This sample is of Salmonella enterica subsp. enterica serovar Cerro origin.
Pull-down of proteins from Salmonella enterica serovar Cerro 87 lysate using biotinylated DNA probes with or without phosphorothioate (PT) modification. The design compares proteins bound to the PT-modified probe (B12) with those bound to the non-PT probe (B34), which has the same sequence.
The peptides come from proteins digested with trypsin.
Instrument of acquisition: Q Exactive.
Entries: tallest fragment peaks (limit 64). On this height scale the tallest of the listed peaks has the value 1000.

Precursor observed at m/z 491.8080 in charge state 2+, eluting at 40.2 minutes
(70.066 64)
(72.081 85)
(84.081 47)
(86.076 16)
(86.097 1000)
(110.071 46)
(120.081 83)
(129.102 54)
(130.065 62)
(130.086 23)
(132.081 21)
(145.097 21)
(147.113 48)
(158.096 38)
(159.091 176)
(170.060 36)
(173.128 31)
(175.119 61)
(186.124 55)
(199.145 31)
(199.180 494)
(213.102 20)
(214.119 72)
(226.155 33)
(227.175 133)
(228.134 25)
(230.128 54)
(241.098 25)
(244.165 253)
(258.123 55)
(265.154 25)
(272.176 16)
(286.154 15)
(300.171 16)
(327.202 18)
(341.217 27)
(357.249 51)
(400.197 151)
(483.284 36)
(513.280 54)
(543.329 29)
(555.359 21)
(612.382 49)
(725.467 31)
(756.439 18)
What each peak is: 147.113 y1, 244.165 y2, 357.249 y3, 543.329 y4, 756.439 y6, 227.175 b2, 341.217 b3, 129.102 y1-18, 130.086 y1-17, 226.155 y2-18, 199.180 a2, 186.124 internal-NV-28, 214.119 internal-NV, 228.134 internal-IN, 272.176 internal-WL-28, 286.154 internal-VW, 300.171 internal-WL, 327.202 internal-INV, 400.197 internal-NVW, 513.280 internal-INVW, 70.066 imm. P, 72.081 imm. V, 84.081 imm. K-17, 86.097 imm. L/I, 159.091 imm. W
Suggested sequence: LINVWLPK
Estimated confidence: near certain, 99%
Error: +0.3 ppm
Share of listed intensity explained: 80%
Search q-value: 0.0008
Protein: Lactaldehyde reductase (fucO, A0A2T9Q596)
Protein's organism: Salmonella enterica
Observed mass: 981.601 Da